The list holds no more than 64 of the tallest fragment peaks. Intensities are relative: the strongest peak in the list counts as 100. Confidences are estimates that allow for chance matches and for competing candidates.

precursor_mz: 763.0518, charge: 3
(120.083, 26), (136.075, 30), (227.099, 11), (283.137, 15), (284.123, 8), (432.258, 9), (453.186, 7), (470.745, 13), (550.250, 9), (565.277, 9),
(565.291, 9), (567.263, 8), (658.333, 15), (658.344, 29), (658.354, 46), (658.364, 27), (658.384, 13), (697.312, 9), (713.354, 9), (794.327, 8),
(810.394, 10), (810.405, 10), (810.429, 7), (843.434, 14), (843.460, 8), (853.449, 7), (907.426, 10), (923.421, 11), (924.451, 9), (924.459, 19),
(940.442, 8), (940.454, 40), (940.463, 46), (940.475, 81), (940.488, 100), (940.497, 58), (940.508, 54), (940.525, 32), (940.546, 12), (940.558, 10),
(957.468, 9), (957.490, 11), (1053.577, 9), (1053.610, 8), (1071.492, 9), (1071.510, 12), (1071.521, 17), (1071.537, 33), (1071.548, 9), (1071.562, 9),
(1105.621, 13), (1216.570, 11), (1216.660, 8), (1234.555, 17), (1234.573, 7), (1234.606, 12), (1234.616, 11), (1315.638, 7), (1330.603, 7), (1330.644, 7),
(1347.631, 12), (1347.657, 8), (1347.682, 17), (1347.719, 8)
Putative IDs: {"NPPPEEFLFYLPGQPEGIRS": "90%"}
Modified residues: none; Monoisotopic mass: 2286.1321 Da; Mass error: +0.6 ppm; Share of listed intensity explained: 31%; Cleavages seen: 7 of 19; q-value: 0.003; Protein: CD166 antigen (ALCAM, Q13740); Location: 275-294; Taxon: Homo sapiens; Residues the ladder does not order: N1-L8, G13-Q14, P15-E16, G17-S20
Peak labels:
  120.083 imm(F)
  136.075 imm(Y)
  284.123 PEG internal
  432.258 y4
  470.745 y9(2+)
  550.250 PPPEE internal
  658.354 y6
  713.354 PPEEFL internal
  794.327 b7-NH3
  843.434 y8
  907.426 b8-NH3
  924.451 b8
  940.488 y9
  1053.577 y10
  1071.510 b9
  1216.570 b10-H2O
  1234.573 b10
  1330.644 b11-NH3
  1347.657 b11

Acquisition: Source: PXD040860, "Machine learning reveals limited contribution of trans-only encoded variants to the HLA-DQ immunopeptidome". Sample species: Homo sapiens. Experimental condition: run type: fraction series; strain: IHW09043; material: HLA-homozygous B lymphoblastoid cells; medium: RPMI with 15% fetal bovine serum and sodium pyruvate; extract: HLA-DQ-bound peptides (SPVL3 antibody affinity eluate); fraction: RP-HPLC fraction 26. Digestion protocol: none (no protease). The mass spectrometer used for acquisition was TripleTOF 5600.